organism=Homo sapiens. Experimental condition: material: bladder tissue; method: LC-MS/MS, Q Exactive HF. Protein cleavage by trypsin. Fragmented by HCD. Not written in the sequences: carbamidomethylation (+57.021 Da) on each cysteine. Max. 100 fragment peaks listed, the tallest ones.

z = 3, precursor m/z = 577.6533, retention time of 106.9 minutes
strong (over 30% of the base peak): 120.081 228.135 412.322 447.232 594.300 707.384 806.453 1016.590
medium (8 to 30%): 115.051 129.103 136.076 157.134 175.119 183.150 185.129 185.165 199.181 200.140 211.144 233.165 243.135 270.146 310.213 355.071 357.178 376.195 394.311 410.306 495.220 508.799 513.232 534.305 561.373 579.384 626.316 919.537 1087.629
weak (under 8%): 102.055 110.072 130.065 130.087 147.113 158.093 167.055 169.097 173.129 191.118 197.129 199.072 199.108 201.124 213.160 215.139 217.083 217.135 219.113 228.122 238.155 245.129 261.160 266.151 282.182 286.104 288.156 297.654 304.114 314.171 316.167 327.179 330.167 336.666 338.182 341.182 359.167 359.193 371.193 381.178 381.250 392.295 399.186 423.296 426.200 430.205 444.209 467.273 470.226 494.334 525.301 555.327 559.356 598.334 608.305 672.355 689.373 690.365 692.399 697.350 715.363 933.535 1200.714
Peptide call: (carb)-ALESSIAPIVIFASNR, 0.99
Elemental formula: C77H127N21O24; Calculated mass: 1729.9363 Da; Mass error: +1.0 ppm; Backbone bonds with an ion: 14 of 15; Observed mass: 1729.938 Da
Matched peaks:
| m/z | ion |
|---|---|
| 175.119 | y1 |
| 376.195 | y3 |
| 447.232 | y4 |
| 594.300 | y5 |
| 297.654 | y5^2 |
| 707.384 | y6 |
| 806.453 | y7 |
| 919.537 | y8 |
| 1016.590 | y9 |
| 508.799 | y9^2 |
| 1087.629 | y10 |
| 1200.714 | y11 |
| 115.051 | b1 |
| 228.135 | b2 |
| 357.178 | b3 |
| 444.209 | b4 |
| 715.363 | b7 |
| 158.093 | y1-NH3 |
| 359.167 | y3-NH3 |
| 430.205 | y4-NH3 |
| 689.373 | y6-H2O |
| 690.365 | y6-NH3 |
| 426.200 | b4-H2O |
| 513.232 | b5-H2O |
| 626.316 | b6-H2O |
| 697.350 | b7-H2O |
| 200.140 | a2 |
| 157.134 | internal IA-CO |
| 169.097 | internal AP |
| 173.129 | internal SI-CO |
| 183.150 | internal PI-CO |
| 185.129 | internal IA |
| 185.165 | internal IV-CO |
| 191.118 | internal FA-CO |
| 199.072 | internal ES-H2O |
| 201.124 | internal SI |
| 211.144 | internal PI |
| 213.160 | internal IV |
| 215.139 | internal LE-CO |
| 217.083 | internal ES |
| 219.113 | internal FA |
| 233.165 | internal IF-CO |
| 243.135 | internal LE |
| 261.160 | internal IF |
| 270.146 | internal SSI-H2O |
| 282.182 | internal IAP |
| 286.104 | internal ESS-H2O |
| 288.156 | internal SSI |
| 304.114 | internal ESS |
| 310.213 | internal PIV |
| 330.167 | internal LES |
| 359.193 | internal SSIA |
| 381.250 | internal APIV |
| 423.296 | internal PIVI |
| 102.055 | imm. E |
| 120.081 | imm. F |